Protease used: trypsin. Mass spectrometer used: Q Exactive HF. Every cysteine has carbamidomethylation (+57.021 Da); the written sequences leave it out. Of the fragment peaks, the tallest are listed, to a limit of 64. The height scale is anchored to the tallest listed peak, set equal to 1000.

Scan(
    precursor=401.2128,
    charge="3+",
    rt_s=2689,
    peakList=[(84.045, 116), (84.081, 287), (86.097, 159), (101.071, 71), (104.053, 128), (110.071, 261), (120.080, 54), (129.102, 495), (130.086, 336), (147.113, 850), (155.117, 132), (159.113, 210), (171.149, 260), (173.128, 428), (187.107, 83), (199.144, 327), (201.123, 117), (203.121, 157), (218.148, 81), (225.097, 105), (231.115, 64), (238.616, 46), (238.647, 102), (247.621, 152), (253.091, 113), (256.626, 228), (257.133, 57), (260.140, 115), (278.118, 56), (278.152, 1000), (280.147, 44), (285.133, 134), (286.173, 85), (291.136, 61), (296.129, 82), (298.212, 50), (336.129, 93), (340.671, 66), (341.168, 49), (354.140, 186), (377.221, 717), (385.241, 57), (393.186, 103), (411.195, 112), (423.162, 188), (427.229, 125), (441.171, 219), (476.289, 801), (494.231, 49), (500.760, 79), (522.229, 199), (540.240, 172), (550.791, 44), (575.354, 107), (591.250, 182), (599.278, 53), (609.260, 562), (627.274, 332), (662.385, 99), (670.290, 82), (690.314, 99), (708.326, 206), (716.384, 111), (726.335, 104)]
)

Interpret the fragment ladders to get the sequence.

The 3+ precursor ion, m/z 401.2128, has neutral mass 1200.617 Da.

Stepping through the y ions from the C-terminus, beginning from water plus a proton (19.018):
y1 147.113: +128.095 = K
y2 278.152: +131.039 = M
y3 377.221: +99.069 = V
y4 476.289: +99.068 = V
y5 575.354: +99.065 = V
y6 662.385: +87.031 = S
Mass difference, last y ion to MH+: 539.24 = residues not identified by this step

The b ladder begins at 1.007 (a proton) and is read from the N-terminus:
b? 354.140: +353.133 = residues not identified by this step
b? 441.171: +87.031 = S
b? 540.240: +99.069 = V
b? 627.274: +87.034 = S
b? 726.335: +99.061 = V

Together the steps give <gap 353.133>SVSVVVMK, with each open stretch written as its mass.

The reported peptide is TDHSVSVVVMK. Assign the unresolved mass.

- TDH: calculated 353.134, observed 353.133
Peptide mass: 1200.617 Da (calculated).

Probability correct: 0.99
Assigned peaks: 84.081 immonium K-NH3, 104.053 immonium M, 110.071 immonium H, 129.102 y1-H2O, 130.086 y1-NH3, 147.113 y1, 159.113 internal SV-CO, 171.149 internal VV-CO, 187.107 internal SV, 199.144 internal VV, 203.121 internal VM-CO, 225.097 internal HS, 231.115 internal VM, 238.647 y4++, 253.091 internal DH, 260.140 y2-H2O, 278.152 y2, 286.173 internal VSV, 298.212 internal VVV, 336.129 b3-H2O, 354.140 b3, 377.221 y3, 385.241 internal VSVV, 411.195 internal HSVS, 423.162 b4-H2O, 441.171 b4, 476.289 y4, 522.229 b5-H2O, 540.240 b5, 550.791 y10++, 575.354 y5, 599.278 a6, 609.260 b6-H2O, 627.274 b6, 662.385 y6, 708.326 b7-H2O, 726.335 b7